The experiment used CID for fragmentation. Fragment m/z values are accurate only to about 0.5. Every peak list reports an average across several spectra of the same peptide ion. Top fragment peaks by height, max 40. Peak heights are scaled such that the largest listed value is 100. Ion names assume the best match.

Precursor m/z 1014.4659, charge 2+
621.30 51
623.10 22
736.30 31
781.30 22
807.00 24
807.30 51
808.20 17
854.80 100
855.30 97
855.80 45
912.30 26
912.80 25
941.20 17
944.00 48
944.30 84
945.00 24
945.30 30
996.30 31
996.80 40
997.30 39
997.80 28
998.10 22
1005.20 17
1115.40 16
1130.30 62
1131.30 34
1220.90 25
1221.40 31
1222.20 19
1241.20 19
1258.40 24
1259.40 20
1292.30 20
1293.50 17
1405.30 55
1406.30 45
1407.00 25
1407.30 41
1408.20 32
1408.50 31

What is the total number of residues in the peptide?
Length: 19 residues.

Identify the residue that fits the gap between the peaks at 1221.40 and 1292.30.
The distance between the peaks is 70.90, which fits the residue mass of alanine (A), 71.04.

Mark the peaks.
621.30 y(7), 736.30 y(8) +D, 807.30 y(9) +A, 944.30 y(10) +H, 1130.30 y(11) +W, 1258.40 y(12) +Q, 1405.30 y(13) +F, 781.30 y(15)++ +GV, 854.80 y(16)++ +F, 912.30 y(17)++ +D, 623.10 b(6), 1221.40 b(10), 1292.30 b(11) +A, 1005.20 parent-H2O++, 808.20 y(9) iso1, 1131.30 y(11) iso1, 1259.40 y(12) iso1, 1293.50 b(11) iso1, 1406.30 y(13) iso1

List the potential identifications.
* GFDFGVFQWHADGSSTAAK	99%

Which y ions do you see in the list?
y7, y8, y9, y10, y11, y12, y13, y15, y16 and y17.

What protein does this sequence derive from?
Leucine-specific-binding protein (livK, P04816), residues 351 to 369.

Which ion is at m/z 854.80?
The ion at m/z 854.80 is y(16)++, corresponding to the last 16 residues (FGVFQWHADGSSTAAK), charge 2+.

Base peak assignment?
The peak at m/z 854.80 belongs to y(16)++, i.e. the last 16 residues (FGVFQWHADGSSTAAK), charge 2+.